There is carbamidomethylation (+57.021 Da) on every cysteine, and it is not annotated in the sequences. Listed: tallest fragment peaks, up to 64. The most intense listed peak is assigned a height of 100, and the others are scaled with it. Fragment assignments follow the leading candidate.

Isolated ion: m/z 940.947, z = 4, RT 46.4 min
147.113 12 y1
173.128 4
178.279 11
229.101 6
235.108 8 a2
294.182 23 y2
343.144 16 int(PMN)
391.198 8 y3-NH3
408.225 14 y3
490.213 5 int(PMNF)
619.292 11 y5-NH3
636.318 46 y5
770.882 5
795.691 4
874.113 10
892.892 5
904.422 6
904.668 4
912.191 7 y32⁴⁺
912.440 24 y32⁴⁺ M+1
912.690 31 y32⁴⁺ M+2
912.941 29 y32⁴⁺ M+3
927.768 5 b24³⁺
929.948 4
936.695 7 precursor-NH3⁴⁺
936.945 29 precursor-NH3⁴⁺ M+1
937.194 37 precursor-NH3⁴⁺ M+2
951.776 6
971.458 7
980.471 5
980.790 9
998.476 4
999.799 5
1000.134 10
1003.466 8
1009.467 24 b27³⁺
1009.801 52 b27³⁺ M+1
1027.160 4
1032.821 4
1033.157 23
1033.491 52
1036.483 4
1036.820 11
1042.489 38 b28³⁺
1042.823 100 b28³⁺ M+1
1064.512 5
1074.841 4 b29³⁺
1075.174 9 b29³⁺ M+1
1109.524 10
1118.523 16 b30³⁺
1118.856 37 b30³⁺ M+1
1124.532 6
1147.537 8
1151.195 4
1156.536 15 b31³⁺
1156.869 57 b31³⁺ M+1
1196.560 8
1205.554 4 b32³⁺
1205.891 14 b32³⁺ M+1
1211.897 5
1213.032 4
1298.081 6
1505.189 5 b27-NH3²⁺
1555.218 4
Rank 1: DFQYEAMQERREAENMAQRGIGVAASSVPMNFK, probability 0.60
Precursor neutral mass: 3759.759 Da

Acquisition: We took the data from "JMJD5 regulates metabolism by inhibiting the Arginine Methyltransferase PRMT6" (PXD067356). Species listed for the study: Homo sapiens and Mus musculus. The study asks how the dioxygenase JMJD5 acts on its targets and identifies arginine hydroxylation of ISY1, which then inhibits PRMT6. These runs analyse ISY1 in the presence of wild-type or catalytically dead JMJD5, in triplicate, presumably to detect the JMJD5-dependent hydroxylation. Protease: trypsin. Precursors were fragmented using HCD; instrument: Orbitrap Fusion Lumos.